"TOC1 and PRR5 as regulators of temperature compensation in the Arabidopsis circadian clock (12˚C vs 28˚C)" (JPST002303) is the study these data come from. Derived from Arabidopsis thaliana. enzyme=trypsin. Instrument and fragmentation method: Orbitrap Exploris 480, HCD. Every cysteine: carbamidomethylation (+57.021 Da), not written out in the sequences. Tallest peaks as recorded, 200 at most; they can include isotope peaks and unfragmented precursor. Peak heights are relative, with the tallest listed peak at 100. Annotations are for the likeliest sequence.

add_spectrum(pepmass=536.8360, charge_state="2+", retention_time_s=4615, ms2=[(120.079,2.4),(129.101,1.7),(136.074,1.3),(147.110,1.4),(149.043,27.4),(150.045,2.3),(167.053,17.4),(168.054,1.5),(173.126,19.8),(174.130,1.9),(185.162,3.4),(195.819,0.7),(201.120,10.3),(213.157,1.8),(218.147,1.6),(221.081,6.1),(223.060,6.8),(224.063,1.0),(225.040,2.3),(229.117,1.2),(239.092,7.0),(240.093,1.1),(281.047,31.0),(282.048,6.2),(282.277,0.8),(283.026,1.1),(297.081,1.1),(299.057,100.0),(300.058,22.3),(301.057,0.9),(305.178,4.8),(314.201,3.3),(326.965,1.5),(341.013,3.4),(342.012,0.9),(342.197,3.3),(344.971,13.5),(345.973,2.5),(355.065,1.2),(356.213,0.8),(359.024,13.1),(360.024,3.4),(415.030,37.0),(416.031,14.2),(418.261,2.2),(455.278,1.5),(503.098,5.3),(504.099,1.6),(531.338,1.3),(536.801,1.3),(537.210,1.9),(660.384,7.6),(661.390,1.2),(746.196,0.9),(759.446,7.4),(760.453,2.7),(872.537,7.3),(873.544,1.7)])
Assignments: y1 = 147.110 | y2 = 218.147 | y3 = 305.178 | y4 = 418.261 | y5 = 531.338 | y6 = 660.384 | y7 = 759.446 | y8 = 872.537 | b2 = 201.120 | b3 = 314.201 | y1-H2O = 129.101 | a2 = 173.126 | a2+i = 174.130 | y6+i = 661.390 | y7+i = 760.453 | y8+i = 873.544
Putative IDs:
1. SLLVELISAK [confident, 99%]
Monoisotopic mass: 1071.6540 Da
Mass error: +3.2 ppm
Bond coverage: 8 of 9